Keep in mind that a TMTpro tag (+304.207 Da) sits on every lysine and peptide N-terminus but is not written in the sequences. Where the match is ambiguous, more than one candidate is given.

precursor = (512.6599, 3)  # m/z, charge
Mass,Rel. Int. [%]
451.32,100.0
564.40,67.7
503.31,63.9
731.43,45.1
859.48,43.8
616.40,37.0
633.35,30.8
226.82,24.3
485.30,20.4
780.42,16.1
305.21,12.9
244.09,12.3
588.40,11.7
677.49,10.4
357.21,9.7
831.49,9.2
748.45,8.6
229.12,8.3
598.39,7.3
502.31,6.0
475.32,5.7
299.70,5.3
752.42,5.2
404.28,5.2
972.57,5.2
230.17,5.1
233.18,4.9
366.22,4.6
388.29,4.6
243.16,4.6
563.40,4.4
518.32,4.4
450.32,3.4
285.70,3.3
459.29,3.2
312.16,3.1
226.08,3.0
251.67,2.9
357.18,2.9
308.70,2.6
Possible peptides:
  PTIN(deam)QLIK (very high)
Mods: deamidation on N4
Share of listed intensity explained: 74%
Bonds covered: 6 of 7
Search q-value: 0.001
Protein's organism: Bdellovibrio bacteriovorus
Measured neutral mass: 1534.958 Da
Fragment assignments: IN(deam) internal (229.12); N(deam)Q internal (244.09); tag ion (305.21); IN(deam)Q internal (357.18); y1 (451.32); a2 (475.32); b2-H2O (485.30); b2 (503.31); y2 (564.40); a3 (588.40); b3-H2O (598.39); b3 (616.40); y3 (677.49); b4 (731.43); a5 (831.49); b5 (859.48); b6 (972.57)

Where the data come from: Protein digestion was performed with trypsin. Acquisition instrument: Orbitrap Fusion Lumos.